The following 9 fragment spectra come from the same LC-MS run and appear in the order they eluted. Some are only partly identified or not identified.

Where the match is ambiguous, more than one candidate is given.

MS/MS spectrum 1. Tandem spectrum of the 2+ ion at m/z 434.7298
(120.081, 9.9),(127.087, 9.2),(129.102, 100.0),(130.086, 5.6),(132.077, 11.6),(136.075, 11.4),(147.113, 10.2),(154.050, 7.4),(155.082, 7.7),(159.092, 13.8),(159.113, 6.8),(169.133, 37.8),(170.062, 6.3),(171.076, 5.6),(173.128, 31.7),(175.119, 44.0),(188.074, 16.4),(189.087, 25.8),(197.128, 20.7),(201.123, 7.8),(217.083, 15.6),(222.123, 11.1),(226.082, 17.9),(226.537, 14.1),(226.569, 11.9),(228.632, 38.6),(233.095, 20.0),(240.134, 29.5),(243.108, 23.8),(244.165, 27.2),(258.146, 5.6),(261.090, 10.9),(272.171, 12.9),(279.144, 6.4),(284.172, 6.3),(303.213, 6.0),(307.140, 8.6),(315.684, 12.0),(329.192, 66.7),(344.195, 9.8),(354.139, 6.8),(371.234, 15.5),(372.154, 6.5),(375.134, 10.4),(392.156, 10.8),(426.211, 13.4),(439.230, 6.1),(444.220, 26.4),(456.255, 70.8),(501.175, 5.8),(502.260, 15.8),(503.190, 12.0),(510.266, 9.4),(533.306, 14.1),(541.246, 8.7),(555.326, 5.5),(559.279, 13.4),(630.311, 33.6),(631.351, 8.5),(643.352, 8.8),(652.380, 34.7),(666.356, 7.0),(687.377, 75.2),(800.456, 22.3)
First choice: SEPVPPSR [high]
Identified fragments: 456.255 y4 | 175.119 y1 | 228.632 y4^2+ | 652.380 y6 | 189.087 a2 | 217.083 b2 | 426.211 precursor-NH3^2+ | 439.230 y4-NH3 | 555.326 y5

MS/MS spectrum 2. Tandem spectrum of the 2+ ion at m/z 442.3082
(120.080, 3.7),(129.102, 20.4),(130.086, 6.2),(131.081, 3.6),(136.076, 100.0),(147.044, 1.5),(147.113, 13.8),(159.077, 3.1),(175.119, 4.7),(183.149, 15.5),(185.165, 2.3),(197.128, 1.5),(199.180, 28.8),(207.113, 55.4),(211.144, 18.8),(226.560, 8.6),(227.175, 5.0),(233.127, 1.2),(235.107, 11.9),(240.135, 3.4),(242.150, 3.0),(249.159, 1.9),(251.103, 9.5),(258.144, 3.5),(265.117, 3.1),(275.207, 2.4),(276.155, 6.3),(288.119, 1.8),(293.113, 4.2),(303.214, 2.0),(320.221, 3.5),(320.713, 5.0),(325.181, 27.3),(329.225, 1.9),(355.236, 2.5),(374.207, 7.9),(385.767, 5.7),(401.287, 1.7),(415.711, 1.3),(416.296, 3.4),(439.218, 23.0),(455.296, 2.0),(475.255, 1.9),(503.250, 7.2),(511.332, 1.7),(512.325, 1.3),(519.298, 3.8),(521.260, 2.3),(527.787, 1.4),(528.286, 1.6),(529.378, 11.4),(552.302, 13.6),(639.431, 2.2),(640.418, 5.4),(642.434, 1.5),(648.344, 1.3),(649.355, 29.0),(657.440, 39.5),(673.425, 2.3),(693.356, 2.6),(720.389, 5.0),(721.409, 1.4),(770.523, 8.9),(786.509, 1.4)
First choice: IIQLIRK [fairly high]
Identified fragments: 657.440 y5 | 199.180 a2 | 129.102 y1-H2O | 147.113 y1 | 529.378 y4 | 770.523 y6 | 130.086 y1-NH3 | 385.767 y6^2+ | 640.418 y5-NH3 | 227.175 b2 | 320.713 y5-NH3^2+ | 416.296 y3 | 355.236 b3 | 303.214 y2 | 329.225 y5^2+ | 511.332 internal QLIR

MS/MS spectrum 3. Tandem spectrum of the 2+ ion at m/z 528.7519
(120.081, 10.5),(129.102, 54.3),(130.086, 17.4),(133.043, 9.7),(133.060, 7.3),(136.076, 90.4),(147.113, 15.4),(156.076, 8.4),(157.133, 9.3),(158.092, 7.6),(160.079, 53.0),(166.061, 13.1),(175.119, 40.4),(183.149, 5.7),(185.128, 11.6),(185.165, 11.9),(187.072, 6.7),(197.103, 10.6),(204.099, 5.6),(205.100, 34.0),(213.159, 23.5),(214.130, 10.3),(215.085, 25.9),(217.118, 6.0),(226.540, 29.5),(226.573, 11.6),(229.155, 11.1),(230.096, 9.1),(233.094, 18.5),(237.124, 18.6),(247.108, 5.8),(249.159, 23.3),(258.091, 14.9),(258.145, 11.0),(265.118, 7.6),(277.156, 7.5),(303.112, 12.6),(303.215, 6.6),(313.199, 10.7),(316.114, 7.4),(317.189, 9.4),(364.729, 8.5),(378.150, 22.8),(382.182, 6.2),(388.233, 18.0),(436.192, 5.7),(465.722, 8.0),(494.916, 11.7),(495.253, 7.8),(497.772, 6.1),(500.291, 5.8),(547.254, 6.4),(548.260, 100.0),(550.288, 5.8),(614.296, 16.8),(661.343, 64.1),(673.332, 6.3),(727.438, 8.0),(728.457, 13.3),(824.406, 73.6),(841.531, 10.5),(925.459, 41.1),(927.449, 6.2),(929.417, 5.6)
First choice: MTYIC[Carbamidomethyl]AAAR [high]
Identified fragments: 548.260 y5 | 136.076 imm(Y) | 824.406 y7 | 661.343 y6 | 925.459 y8 | 175.119 y1 | 205.100 a2 | 215.085 b2-H2O | 249.159 internal YI-CO | 378.150 b3-H2O | 237.124 internal TY-CO | 233.094 b2 | 388.233 y4 | 303.112 internal C[Carbamidomethyl]AA | 133.043 imm(C(cam)) | 317.189 y3 | 158.092 y1-NH3 | 265.118 internal TY | 277.156 internal YI | 247.108 internal TY-H2O

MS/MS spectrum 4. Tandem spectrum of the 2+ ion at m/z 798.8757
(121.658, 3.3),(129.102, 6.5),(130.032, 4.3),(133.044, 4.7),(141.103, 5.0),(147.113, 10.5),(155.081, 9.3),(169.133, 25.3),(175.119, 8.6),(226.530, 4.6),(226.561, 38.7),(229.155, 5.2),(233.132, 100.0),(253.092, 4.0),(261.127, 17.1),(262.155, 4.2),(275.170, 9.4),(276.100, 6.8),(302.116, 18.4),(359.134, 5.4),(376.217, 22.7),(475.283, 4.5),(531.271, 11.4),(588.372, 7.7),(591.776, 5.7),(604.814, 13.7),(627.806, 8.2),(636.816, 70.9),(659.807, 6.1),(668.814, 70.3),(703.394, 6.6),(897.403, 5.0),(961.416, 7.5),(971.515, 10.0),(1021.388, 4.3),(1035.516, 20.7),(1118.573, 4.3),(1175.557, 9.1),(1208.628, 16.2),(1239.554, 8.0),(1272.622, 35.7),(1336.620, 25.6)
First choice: M[Oxidation]IPGM[Dioxidation]GGAMDLVTGAK [low]; M[Oxidation]IPGMGGAM[Dioxidation]DLVTGAK [very low]
Same sequence; the site is what is uncertain.
Identified fragments, assuming the first: 233.132 a2 | 668.814 y14^2+ | 1336.620 y14 | 376.217 y4 | 261.127 b2 | 147.113 y1 | 275.170 y3 | 155.081 internal PG | 1239.554 y13 | 588.372 y6 | 703.394 y7 | 129.102 y1-H2O | 659.807 y14-H2O^2+ | 591.776 y12^2+ | 475.283 y5

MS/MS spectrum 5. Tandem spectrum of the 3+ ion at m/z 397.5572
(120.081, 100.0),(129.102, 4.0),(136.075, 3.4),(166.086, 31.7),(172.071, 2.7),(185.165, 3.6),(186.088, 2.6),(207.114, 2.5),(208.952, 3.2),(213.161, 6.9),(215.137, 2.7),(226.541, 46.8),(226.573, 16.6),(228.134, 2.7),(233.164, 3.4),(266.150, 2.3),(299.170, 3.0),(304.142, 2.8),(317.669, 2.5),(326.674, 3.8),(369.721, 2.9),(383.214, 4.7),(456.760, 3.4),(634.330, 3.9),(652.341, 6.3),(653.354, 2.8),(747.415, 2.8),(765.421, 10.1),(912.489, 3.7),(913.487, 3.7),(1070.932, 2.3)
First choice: KGHEVTIFLF [medium]
Identified fragments: 120.081 imm(F) | 166.086 y1 | 765.421 b7 | 652.341 b6 | 383.214 b7^2+ | 634.330 b6-H2O | 326.674 b6^2+ | 913.487 b8 13C | 912.489 b8 | 747.415 b7-H2O | 215.137 internal TI | 317.669 b6-H2O^2+

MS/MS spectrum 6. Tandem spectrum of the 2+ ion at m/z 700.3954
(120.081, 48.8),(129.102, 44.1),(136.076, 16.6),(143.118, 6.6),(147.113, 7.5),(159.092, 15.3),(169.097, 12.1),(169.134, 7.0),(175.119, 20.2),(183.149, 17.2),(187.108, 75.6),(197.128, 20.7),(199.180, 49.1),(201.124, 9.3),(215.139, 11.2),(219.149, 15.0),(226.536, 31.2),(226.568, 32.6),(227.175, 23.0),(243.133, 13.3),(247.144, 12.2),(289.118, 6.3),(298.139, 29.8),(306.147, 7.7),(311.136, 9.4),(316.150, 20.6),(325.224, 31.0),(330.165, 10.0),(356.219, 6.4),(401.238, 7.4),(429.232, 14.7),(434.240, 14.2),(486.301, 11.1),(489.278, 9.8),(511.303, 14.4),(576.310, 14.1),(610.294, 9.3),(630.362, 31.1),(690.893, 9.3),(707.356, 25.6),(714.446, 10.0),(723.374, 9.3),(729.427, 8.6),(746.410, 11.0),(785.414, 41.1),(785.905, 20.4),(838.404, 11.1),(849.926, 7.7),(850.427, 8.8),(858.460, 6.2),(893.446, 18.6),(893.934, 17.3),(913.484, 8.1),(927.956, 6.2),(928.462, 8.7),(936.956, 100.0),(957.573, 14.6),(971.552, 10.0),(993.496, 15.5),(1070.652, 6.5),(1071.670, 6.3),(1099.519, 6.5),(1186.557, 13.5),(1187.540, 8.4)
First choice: VSEIIEVPVKWT [high]
Identified fragments: 187.108 b2 | 630.362 y5 | 325.224 internal PVK | 298.139 b3-H2O | 316.150 b3 | 159.092 imm(W) | 429.232 b4 | 511.303 internal PVKW | 434.240 y3 | 169.097 b2-H2O | 330.165 internal SEI | 971.552 y8 | 729.427 y6 | 306.147 y2 | 401.238 a4 | 356.219 y6-H2O^2+ | 858.460 y7

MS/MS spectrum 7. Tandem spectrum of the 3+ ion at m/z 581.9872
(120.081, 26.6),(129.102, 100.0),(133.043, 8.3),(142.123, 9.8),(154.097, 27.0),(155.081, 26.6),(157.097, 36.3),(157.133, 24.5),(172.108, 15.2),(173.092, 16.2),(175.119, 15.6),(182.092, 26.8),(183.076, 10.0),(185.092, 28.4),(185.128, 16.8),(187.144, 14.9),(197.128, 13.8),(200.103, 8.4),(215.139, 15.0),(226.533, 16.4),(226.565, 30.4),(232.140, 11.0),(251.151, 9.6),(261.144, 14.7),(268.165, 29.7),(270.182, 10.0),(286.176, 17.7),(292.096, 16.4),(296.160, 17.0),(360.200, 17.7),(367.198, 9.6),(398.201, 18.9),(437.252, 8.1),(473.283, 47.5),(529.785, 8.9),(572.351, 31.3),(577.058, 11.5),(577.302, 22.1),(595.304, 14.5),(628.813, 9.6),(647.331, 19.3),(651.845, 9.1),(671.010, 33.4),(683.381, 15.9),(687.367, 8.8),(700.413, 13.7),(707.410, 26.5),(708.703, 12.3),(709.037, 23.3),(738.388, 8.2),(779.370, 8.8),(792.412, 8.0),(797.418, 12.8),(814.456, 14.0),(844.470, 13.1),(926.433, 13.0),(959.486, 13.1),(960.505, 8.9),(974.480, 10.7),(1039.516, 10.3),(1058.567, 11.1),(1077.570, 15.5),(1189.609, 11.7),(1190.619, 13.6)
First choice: GVLTAIMVDHPVIHLE [high]
Identified fragments: 129.102 a2 | 157.097 b2 | 268.165 internal LTA-H2O | 707.410 y6 | 398.201 y3 | 286.176 internal LTA | 261.144 y2 | 595.304 y10^2+ | 1190.619 y10 13C | 959.486 y8 | 844.470 y7 | 1189.609 y10 | 1058.567 y9 | 270.182 b3 | 651.845 y11^2+ | 529.785 y9^2+ | 687.367 y12^2+

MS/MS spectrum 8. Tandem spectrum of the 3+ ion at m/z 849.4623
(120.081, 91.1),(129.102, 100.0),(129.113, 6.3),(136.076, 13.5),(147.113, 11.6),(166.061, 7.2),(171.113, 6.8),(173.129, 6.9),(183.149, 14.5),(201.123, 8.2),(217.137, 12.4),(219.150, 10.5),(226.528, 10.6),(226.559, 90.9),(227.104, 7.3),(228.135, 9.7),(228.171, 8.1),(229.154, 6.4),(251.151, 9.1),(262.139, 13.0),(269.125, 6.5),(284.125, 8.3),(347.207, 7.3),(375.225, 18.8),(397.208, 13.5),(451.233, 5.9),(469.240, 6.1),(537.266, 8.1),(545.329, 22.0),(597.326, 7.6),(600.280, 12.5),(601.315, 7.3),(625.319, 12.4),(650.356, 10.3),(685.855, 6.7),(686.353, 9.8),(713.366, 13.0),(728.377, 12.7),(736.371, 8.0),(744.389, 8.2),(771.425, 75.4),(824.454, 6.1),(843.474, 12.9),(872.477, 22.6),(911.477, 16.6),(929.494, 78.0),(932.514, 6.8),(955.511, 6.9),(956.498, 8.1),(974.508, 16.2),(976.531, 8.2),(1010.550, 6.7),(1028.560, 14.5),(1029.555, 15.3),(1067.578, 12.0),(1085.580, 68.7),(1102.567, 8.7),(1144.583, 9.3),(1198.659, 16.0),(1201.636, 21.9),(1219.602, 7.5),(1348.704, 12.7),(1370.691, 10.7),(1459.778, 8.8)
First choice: FVKPGNTVMIGGFLGVGTPEGIIDK [high]
Identified fragments: 129.102 y1-H2O | 120.081 imm(F) | 929.494 y9 | 771.425 y7 | 1085.580 y11 | 872.477 y8 | 545.329 y5 | 1201.636 b12 | 375.225 y3 | 911.477 y9-H2O | 974.508 b9 | 1198.659 y12 | 1029.555 y10 13C | 1028.560 y10 | 397.208 internal PEGI | 262.139 y2 | 843.474 b8 | 1348.704 b13 | 600.280 internal PGNTVM | 625.319 internal PEGIID | 1067.578 y11-H2O | 147.113 y1 | 219.150 a2 | 228.135 b4-NH3^2+ | 1459.778 y15 | 284.125 internal PEG | 201.123 internal TV | 228.171 internal VK | 956.498 b9-H2O | 601.315 b12^2+ | 227.104 internal PE | 173.129 internal TV-CO | 171.113 internal IG | 1010.550 y10-H2O | 269.125 internal PGN | 469.240 internal PGNTV

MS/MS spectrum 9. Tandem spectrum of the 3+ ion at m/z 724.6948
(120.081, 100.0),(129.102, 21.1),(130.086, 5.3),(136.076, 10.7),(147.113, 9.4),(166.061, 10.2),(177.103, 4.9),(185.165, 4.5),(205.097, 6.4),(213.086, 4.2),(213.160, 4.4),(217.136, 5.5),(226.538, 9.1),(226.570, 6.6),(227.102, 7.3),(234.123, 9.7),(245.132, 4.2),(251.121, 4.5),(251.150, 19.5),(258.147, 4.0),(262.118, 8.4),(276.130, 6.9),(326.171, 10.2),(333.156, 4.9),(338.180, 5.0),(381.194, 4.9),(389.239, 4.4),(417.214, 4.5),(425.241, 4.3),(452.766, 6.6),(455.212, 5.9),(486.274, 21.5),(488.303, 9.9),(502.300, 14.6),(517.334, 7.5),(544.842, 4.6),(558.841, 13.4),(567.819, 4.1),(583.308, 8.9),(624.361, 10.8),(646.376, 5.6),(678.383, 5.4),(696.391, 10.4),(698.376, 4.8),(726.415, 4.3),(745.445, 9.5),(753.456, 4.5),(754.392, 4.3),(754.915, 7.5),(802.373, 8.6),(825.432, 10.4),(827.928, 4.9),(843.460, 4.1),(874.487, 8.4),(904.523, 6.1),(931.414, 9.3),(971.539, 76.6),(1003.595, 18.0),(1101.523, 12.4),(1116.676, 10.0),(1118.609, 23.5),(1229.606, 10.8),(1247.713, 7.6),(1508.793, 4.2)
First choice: GGLDTAEIDSYSAKVEEFLK [low]
Identified fragments: 120.081 imm(F) | 129.102 y1-H2O | 136.076 imm(Y) | 147.113 y1 | 874.487 y7-H2O | 130.086 y1-NH3

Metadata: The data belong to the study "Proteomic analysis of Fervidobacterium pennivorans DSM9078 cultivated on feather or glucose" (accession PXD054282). The specimen is from Fervidobacterium pennivorans DSM 9078. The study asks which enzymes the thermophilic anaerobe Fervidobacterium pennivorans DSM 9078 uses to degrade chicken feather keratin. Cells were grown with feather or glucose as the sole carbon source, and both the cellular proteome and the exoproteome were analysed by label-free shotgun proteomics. Cleavage enzyme: trypsin. The experiment used Orbitrap Exploris 480 as its mass spectrometer.